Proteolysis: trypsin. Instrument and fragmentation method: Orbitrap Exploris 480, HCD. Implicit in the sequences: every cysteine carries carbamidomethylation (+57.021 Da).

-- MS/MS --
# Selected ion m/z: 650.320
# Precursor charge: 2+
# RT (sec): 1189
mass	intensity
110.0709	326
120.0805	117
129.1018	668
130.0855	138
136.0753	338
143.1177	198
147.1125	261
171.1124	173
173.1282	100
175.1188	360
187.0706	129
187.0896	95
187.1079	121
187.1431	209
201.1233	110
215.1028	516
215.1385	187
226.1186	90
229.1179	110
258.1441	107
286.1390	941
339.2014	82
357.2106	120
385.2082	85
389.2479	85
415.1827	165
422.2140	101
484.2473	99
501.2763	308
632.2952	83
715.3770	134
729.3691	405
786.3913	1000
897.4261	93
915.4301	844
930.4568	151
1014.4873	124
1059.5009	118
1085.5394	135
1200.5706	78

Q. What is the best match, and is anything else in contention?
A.
#1 VDAVEGPMPQTR (0.99)

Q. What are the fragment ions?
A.
ion	m/z
AV-28 internal	143.1177
AV internal	171.1124
y1	175.1188
DA internal	187.0706
a2	187.1079
VE-28 internal	201.1233
b2	215.1028
PQ internal	226.1186
VE internal	229.1179
a3	258.1441
b3	286.1390
a4	357.2106
b4	385.2082
DAVE internal	415.1827
y4-17	484.2473
y4	501.2763
y6	729.3691
y7	786.3913
y8-18	897.4261
y8	915.4301
y10	1085.5394
y11	1200.5706

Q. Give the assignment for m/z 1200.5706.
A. m/z 1200.5706, ion y11, the last 11 residues (DAVEGPMPQTR), charge 1+.